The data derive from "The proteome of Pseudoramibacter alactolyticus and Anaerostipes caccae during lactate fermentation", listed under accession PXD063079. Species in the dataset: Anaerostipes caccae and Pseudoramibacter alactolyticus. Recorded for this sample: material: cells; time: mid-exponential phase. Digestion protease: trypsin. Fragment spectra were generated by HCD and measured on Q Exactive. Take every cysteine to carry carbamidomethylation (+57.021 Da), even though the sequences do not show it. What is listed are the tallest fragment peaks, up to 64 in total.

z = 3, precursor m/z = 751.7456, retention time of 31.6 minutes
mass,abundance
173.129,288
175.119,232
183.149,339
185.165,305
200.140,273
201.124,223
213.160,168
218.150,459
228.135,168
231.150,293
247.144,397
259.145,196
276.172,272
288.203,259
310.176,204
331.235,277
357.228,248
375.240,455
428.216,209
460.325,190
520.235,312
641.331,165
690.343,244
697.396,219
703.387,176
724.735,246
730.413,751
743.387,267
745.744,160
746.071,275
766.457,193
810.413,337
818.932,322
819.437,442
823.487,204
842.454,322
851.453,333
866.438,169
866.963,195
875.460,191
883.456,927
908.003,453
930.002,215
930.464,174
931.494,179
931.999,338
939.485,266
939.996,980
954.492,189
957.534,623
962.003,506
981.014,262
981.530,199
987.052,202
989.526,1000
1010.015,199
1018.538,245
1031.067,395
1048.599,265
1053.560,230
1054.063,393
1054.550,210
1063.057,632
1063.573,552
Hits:
1. KFVIENEQGLHM(+15.99)RPAGVLAK (confidence 90%)
Modified residues: oxidation on M12
Error: +2.2 ppm
Bond coverage: 9 of 19
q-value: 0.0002
Assigned peaks: 185.165 internal VI-CO, 200.140 y2-H2O, 201.124 y2-NH3, 213.160 internal VI, 218.150 y2, 228.135 internal AGV, 247.144 internal FV, 259.145 b2-NH3, 276.172 b2, 331.235 y3, 357.228 b3-H2O, 375.240 b3, 428.216 internal EQGL, 697.396 y13^2, 730.413 p-CH4SO^3, 745.744 p-H2O^3, 746.071 p-NH3^3, 810.413 y15-NH3^2, 818.932 y15^2, 819.437 y15^2 iso1, 842.454 b7-H2O, 851.453 y16-CH4SO^2, 883.456 y16^2, 908.003 y17-CH4SO^2, 931.494 y17-NH3^2, 931.999 y17-NH3^2 iso1, 939.996 y17^2, 957.534 y18-CH4SO^2, 962.003 b17^2, 981.014 y18-NH3^2, 989.526 y18^2, 1010.015 b18-NH3^2, 1018.538 b18^2, 1031.067 y19-CH4SO^2, 1054.063 b19^2, 1054.550 y19-NH3^2, 1063.057 y19^2